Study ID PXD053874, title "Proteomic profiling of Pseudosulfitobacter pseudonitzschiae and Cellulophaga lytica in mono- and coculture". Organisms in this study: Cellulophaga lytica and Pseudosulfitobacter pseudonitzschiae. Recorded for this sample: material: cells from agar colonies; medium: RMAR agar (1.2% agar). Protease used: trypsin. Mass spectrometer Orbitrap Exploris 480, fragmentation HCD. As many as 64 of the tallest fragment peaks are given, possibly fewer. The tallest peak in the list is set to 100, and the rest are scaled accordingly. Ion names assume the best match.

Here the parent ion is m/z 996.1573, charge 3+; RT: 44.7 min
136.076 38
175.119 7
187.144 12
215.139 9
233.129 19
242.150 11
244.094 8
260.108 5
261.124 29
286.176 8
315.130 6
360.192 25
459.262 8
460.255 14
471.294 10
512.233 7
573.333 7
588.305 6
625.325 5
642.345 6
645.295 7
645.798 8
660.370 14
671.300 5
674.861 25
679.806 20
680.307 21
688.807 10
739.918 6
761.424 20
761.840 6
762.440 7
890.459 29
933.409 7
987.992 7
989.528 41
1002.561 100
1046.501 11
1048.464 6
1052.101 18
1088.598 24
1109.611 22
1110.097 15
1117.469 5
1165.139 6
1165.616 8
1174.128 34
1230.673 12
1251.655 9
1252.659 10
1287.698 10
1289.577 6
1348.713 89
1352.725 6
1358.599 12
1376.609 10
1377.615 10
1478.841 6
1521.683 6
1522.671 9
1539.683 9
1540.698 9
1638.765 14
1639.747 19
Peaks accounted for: Y immonium at 136.076 | y1 at 175.119 | int(PY-CO) at 233.129 | b2 at 242.150 | int(NE) at 244.094 | int(PY) at 261.124 | int(YVP) at 360.192 | int(VPYV) at 459.262 | y4 at 460.255 | y5 at 573.333 | int(PYVVE) at 588.305 | y6-H2O at 642.345 | b10++ at 645.295 | b10++ 13C at 645.798 | y6 at 660.370 | y12++ at 674.861 | b11-H2O++ at 679.806 | b11-NH3++ at 680.307 | b11++ at 688.807 | y7 at 761.424 | b12-NH3++ at 761.840 | y8 at 890.459 | b7 at 933.409 | y9 at 989.528 | b8 at 1046.501 | y10 at 1088.598 | y11 at 1251.655 | y11 13C at 1252.659 | b10 at 1289.577 | y12 at 1348.713 | b11-H2O at 1358.599 | b11 at 1376.609 | b11 13C at 1377.615 | b12-H2O at 1521.683 | b12-NH3 at 1522.671 | b12 at 1539.683 | b12 13C at 1540.698 | b13 at 1638.765
Peptide call: LQYFDHEINESYVPYVVETSIGLDR
Match confidence: almost certain
Modified residues: none; Elemental formula: C136H200N32O44; Precursor mass error: +3.5 ppm; Intensity explained: 63%; Cleavages seen: 16 of 24; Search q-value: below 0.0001; Order not fixed by the main ion series: L1-Q2, Y3-E7, N9-E10, G22-D24